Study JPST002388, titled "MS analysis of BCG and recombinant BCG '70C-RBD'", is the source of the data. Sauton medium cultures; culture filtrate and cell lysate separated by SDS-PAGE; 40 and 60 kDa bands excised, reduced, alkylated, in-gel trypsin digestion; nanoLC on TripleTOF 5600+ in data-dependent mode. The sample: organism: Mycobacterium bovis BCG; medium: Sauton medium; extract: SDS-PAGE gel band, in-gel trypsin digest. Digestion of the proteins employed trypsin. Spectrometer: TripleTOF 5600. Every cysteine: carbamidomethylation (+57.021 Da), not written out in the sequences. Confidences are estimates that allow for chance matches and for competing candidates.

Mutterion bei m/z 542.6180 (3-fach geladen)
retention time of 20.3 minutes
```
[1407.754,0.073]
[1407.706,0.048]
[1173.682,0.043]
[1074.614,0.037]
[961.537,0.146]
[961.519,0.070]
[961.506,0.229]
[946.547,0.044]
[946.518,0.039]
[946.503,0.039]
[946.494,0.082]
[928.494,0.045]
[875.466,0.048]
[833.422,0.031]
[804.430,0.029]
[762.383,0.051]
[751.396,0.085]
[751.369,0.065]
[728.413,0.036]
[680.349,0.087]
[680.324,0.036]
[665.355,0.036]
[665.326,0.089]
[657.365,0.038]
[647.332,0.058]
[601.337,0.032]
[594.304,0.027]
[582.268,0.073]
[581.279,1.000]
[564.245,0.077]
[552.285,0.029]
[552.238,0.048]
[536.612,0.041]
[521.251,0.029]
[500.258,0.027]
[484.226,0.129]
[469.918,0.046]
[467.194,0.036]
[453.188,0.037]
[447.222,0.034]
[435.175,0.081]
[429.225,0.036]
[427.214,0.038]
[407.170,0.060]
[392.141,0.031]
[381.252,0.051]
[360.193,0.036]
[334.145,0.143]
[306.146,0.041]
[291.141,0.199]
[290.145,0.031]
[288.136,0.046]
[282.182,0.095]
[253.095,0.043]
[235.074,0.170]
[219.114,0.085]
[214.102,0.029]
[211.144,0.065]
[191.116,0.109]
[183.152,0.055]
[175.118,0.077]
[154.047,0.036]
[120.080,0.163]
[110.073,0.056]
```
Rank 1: AFSM(+15.99)VLPLAVPGHDR (0.99)
Theoretical neutral mass: 1624.8395 Da
Precursor mass error: -4.5 ppm
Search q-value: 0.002
Observed mass: 1624.832 Da
Termini: one end was not made by the enzyme
Residues the ladder does not order: A1-F2
Assigned peaks:
```
[1407.754,0.073] = y(13)
[1407.706,0.048] = n/a
[1173.682,0.043] = y(11)
[1074.614,0.037] = y(10)
[961.537,0.146] = n/a
[961.519,0.070] = y(9)
[961.506,0.229] = n/a
[946.547,0.044] = n/a
[946.518,0.039] = n/a
[946.503,0.039] = b(9)
[946.494,0.082] = n/a
[928.494,0.045] = b(9)-H2O
[875.466,0.048] = b(8)
[833.422,0.031] = n/a
[804.430,0.029] = n/a
[762.383,0.051] = b(7)
[751.396,0.085] = y(7)
[751.369,0.065] = n/a
[728.413,0.036] = n/a
[680.349,0.087] = y(6)
[680.324,0.036] = n/a
[665.355,0.036] = n/a
[665.326,0.089] = b(6)
[657.365,0.038] = n/a
[647.332,0.058] = b(6)-H2O
[601.337,0.032] = b(6)-CH4SO
[594.304,0.027] = n/a
[582.268,0.073] = n/a
[581.279,1.000] = y(5)
[564.245,0.077] = y(5)-NH3
[552.285,0.029] = n/a
[552.238,0.048] = b(5)
[536.612,0.041] = prec-H2O³⁺
[521.251,0.029] = n/a
[500.258,0.027] = n/a
[484.226,0.129] = y(4)
[469.918,0.046] = y(13)³⁺
[467.194,0.036] = y(4)-NH3
[453.188,0.037] = b(4)
[447.222,0.034] = int SM(+15.99)VL
[435.175,0.081] = b(4)-H2O
[429.225,0.036] = n/a
[427.214,0.038] = y(3)
[407.170,0.060] = int PGHD
[392.141,0.031] = n/a
[381.252,0.051] = int PLAV
[360.193,0.036] = int M(+15.99)VL
[334.145,0.143] = int SM(+15.99)V
[306.146,0.041] = b(3)
[291.141,0.199] = y(5)²⁺
[290.145,0.031] = y(2)
[288.136,0.046] = b(3)-H2O
[282.182,0.095] = int PLA
[253.095,0.043] = int HD
[235.074,0.170] = int SM(+15.99)
[219.114,0.085] = b(2)
[214.102,0.029] = y(3)²⁺
[211.144,0.065] = int LP
[191.116,0.109] = a(2)
[183.152,0.055] = int LP-CO
[175.118,0.077] = y(1)
[154.047,0.036] = n/a
[120.080,0.163] = Imm-F
[110.073,0.056] = Imm-H
```